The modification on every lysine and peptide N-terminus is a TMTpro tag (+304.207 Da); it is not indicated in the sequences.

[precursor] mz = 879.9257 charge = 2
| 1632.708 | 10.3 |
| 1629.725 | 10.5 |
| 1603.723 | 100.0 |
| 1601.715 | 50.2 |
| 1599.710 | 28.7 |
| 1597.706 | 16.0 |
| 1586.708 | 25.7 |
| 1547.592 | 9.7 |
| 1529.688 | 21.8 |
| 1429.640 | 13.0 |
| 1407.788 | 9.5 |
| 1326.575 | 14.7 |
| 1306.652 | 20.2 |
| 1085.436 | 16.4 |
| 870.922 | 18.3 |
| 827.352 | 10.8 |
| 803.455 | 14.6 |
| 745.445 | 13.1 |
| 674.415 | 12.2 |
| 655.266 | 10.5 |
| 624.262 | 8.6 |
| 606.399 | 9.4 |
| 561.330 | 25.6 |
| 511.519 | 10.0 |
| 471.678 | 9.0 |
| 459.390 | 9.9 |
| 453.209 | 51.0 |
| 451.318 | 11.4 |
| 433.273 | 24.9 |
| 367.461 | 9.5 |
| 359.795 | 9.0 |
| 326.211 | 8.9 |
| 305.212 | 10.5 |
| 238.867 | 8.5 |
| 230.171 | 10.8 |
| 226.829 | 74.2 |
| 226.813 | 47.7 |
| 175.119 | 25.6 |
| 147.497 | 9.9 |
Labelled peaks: 175.12 y1+ | 453.21 y3+ | 655.27 y5+ | 827.35 y7+ | 1085.44 y9+ | 1326.58 y11+ | 433.27 b1+ | 561.33 b2+ | 674.42 b3+ | 803.46 b4+ | 1306.65 b9+ | 870.92 precursor-H2O++ | 305.21 whole tag
Sequences that fit:
  QQIEEATSDYDR, confident
Modified residues: only the fixed ones
Share of listed intensity explained: 32%
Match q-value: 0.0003
Measured neutral mass: 1757.837 Da

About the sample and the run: Enzyme used for proteolysis: trypsin. Mass spectrometer used: Orbitrap Fusion Lumos.